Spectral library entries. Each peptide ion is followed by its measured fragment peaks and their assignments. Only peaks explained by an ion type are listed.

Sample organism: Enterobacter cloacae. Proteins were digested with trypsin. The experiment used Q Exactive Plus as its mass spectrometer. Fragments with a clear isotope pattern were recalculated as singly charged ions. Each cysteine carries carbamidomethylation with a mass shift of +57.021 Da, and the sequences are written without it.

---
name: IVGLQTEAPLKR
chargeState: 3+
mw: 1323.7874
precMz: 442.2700
peakList:
  101.072: 40.9  # immonium Q
  102.056: 13.9  # immonium E
  112.088: 4.5  # immonium R-NH3
  129.103: 69.0  # int(VG-CO)
  143.118: 40.4  # int(GL-CO)
  157.098: 15.0  # int(VG)
  171.113: 20.3  # int(GL)
  175.119: 43.9  # y1
  185.165: 96.4  # a2
  213.160: 24.8  # b2
  242.152: 5.0  # int(LQ)
  257.180: 4.4  # y4++
  270.180: 11.7  # b3
  299.173: 12.7  # int(GLQ)
  462.767: 26.3  # y8-H2O++
  513.353: 50.3  # y4
  584.390: 57.7  # y5
  606.363: 9.5  # y11++
  713.432: 48.2  # y6
  796.464: 5.8  # y7-H2O
  814.480: 100.0  # y7
  924.520: 4.8  # y8-H2O
  925.516: 79.2  # y8-NH3
  942.540: 37.7  # y8
  1094.625: 13.4  # y10-H2O
  1112.646: 39.7  # y10
Conf.: confident

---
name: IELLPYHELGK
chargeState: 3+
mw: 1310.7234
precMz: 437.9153
peakList:
  102.056: 8.0  # immonium E
  110.072: 12.3  # immonium H
  129.103: 16.6  # y1-H2O
  130.087: 5.5  # y1-NH3
  136.076: 4.8  # immonium Y
  143.118: 5.0  # int(LG-CO)
  147.113: 7.2  # y1
  171.113: 2.8  # int(LG)
  186.124: 2.8  # y2-H2O
  199.181: 18.4  # int(LL-CO)
  204.135: 7.4  # y2
  215.139: 43.8  # a2
  225.123: 3.8  # b2-H2O
  227.176: 3.8  # int(LL)
  243.134: 35.2  # b2
  267.109: 4.7  # int(HE)
  292.163: 2.0  # y5++
  317.220: 5.4  # y3
  356.219: 2.3  # b3
  373.695: 1.9  # y6++
  398.182: 3.7  # int(PYH)
  428.249: 1.7  # y4-H2O
  430.174: 1.9  # int(YHE)
  446.260: 3.3  # y4
  527.226: 10.9  # int(PYHE)
  583.321: 15.6  # y5
  640.311: 8.8  # int(PYHEL)
  697.336: 4.0  # int(PYHELG)
  746.384: 13.9  # y6
  825.426: 3.3  # y7-H2O
  843.437: 100.0  # y7
  956.523: 6.3  # y8
Conf.: confident

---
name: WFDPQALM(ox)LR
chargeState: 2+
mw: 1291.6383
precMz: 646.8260
peakList:
  101.072: 22.0  # immonium Q
  104.053: 13.9  # immonium M
  120.081: 80.5  # immonium F
  159.092: 56.6  # immonium W
  175.119: 45.2  # y1
  306.160: 32.7  # a2
  530.310: 10.9  # y4-H2O
  619.362: 13.9  # y5
  747.416: 8.4  # y6
  844.474: 100.0  # y7
  895.504: 23.1  # y8-CH4SO
  959.497: 34.3  # y8
Conf.: confident

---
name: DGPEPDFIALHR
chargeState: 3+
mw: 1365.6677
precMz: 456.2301
peakList:
  102.056: 8.6  # immonium E
  110.072: 19.6  # immonium H
  112.087: 5.4  # immonium R-NH3
  120.081: 44.2  # immonium F
  127.087: 13.1  # int(GP-CO)
  145.061: 11.6  # a2
  155.082: 6.8  # int(GP)
  157.134: 8.5  # int(IA-CO)
  158.093: 5.2  # y1-NH3
  173.056: 7.5  # b2
  175.119: 51.6  # y1
  185.093: 7.9  # int(PD-CO)
  185.129: 5.9  # int(IA)
  199.108: 20.4  # int(PE-CO)
  213.088: 28.0  # int(PD)
  227.103: 22.3  # int(PE)
  248.653: 5.3  # y4++
  252.099: 9.3  # b3-H2O
  270.108: 5.2  # b3
  295.150: 4.2  # y2-NH3
  312.180: 19.7  # y2
  360.155: 14.9  # int(PDF)
  425.263: 28.4  # y3
  496.300: 100.0  # y4
  586.250: 10.2  # int(PEPDF)
  609.382: 22.3  # y5
  756.449: 22.0  # y6
  871.473: 17.1  # y7
  968.535: 40.1  # y8
  1079.563: 13.6  # y9-H2O
Conf.: confident

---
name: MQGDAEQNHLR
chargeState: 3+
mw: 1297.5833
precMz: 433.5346
peakList:
  101.072: 17.6  # immonium Q
  102.055: 10.0  # immonium E
  104.053: 100.0  # immonium M
  110.072: 30.2  # immonium H
  112.087: 6.9  # immonium R-NH3
  145.061: 6.5  # int(GD-CO)
  158.093: 7.9  # y1-NH3
  173.056: 9.5  # int(GD)
  175.119: 50.3  # y1
  201.088: 10.8  # int(AE)
  243.081: 8.4  # b2-NH3
  244.093: 10.4  # int(GDA)
  251.151: 7.2  # int(HL)
  260.108: 9.7  # b2
  288.204: 26.2  # y2
  425.263: 19.9  # y3
  511.741: 8.1  # y9-NH3++
  539.306: 37.6  # y4
  575.275: 12.8  # y10-H2O++
  650.341: 31.6  # y5-NH3
  667.366: 37.5  # y5
  778.397: 22.0  # y6-H2O
  796.406: 26.7  # y6
  867.450: 8.4  # y7
  1039.493: 20.5  # y9
  1149.541: 9.6  # y10-H2O
  1150.528: 37.3  # y10-NH3
Conf.: confident